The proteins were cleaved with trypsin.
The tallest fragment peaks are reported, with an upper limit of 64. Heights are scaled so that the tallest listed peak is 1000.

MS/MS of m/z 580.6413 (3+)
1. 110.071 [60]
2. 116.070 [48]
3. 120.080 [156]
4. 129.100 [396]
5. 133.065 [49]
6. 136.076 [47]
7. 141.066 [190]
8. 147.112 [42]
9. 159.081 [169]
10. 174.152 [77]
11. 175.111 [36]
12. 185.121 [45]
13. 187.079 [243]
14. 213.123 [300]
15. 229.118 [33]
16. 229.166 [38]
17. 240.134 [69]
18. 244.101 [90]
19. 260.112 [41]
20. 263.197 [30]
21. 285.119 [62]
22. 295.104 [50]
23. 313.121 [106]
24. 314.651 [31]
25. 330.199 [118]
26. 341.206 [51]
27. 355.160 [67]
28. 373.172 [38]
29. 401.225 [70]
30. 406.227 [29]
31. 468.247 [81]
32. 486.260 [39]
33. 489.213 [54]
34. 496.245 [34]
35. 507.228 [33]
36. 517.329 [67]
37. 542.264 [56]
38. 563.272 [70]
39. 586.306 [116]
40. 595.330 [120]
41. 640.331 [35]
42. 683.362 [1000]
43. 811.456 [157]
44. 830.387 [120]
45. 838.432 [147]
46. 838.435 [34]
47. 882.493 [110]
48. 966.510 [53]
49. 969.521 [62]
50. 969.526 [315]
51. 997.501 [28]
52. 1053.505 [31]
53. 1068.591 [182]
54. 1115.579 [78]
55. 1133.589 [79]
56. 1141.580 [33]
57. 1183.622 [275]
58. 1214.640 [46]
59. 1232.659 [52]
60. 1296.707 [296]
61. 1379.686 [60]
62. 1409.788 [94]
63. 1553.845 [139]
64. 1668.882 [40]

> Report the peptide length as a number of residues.
Residues: 17.

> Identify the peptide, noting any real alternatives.
ADGSILDVSAKPPAGWR
Confidence: 0.99

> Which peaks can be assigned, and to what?
229.118 (internal LD), 373.172 (internal DGSI), 406.227 (y7++), 586.306 (y5+), 683.362 (y6+), 811.456 (y7+), 882.493 (y8+), 969.526 (y9+), 1068.591 (y10+), 1183.622 (y11+), 1296.707 (y12+), 1409.788 (y13+), 1553.845 (y15+), 1668.882 (y16+)

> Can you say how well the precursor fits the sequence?
Calc. m/z 580.6407, error +1.1 ppm.